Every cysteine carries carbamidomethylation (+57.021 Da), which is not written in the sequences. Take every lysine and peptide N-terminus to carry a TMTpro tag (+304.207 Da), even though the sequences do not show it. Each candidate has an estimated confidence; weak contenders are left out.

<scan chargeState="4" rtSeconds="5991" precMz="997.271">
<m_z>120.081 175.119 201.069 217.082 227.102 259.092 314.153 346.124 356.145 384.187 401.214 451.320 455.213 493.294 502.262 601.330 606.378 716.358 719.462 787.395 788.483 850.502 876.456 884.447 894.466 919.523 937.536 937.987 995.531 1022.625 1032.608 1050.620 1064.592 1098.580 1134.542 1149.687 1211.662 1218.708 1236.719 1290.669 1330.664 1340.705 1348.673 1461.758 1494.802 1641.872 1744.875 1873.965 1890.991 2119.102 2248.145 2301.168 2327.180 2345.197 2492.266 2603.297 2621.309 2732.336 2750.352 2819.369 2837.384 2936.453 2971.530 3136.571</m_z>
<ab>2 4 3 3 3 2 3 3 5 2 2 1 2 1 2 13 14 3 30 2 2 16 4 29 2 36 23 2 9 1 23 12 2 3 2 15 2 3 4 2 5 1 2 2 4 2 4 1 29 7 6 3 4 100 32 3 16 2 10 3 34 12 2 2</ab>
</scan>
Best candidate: TSLIMSLVSEEFPEEVPPRAEEITIPADVTPER, confident
Cleavages seen: 25 of 32 | Source protein: Mitochondrial Rho GTPase (Rhot1, A1L1L6) | Position in protein: 31-63 | Observed mass: 3985.055 Da
Fragment annotation:
| m/z | ion |
|---|---|
| 120.081 | imm(F) |
| 175.119 | y1 |
| 217.082 | SE internal |
| 227.102 | PE internal |
| 259.092 | EE internal |
| 346.124 | SEE internal |
| 356.145 | PEE internal |
| 384.187 | y3-NH3 |
| 401.214 | y3 |
| 455.213 | PEEV internal |
| 493.294 | b2 |
| 502.262 | y4 |
| 601.330 | y5 |
| 606.378 | b3 |
| 716.358 | y6 |
| 719.462 | b4 |
| 787.395 | y7 |
| 850.502 | b5 |
| 884.447 | y8 |
| 919.523 | b6-H2O |
| 937.536 | b6 |
| 995.531 | y18^2 |
| 1022.625 | a7 |
| 1032.608 | b7-H2O |
| 1050.620 | b7 |
| 1098.580 | y10 |
| 1149.687 | b8 |
| 1211.662 | y11 |
| 1218.708 | b9-H2O |
| 1236.719 | b9 |
| 1340.705 | y12 |
| 1494.802 | b11 |
| 1641.872 | b12 |
| 1873.965 | y17-NH3 |
| 1890.991 | y17 |
| 2119.102 | y19 |
| 2248.145 | y20 |
| 2327.180 | y21-H2O |
| 2345.197 | y21 |
| 2492.266 | y22 |
| 2603.297 | y23-H2O |
| 2621.309 | y23 |
| 2732.336 | y24-H2O |
| 2750.352 | y24 |
| 2819.369 | y25-H2O |
| 2837.384 | y25 |
| 2936.453 | y26 |
| 2971.530 | b24-H2O |
| 3136.571 | y28 |

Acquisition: Species of origin: Rattus norvegicus. Experimental condition: material: hippocampus; time: aged (70 weeks old at start); tmt mix: ethanol gavage and water gavage rats; fraction: 23. Proteins were digested with trypsin. Spectrometer: Q Exactive HF.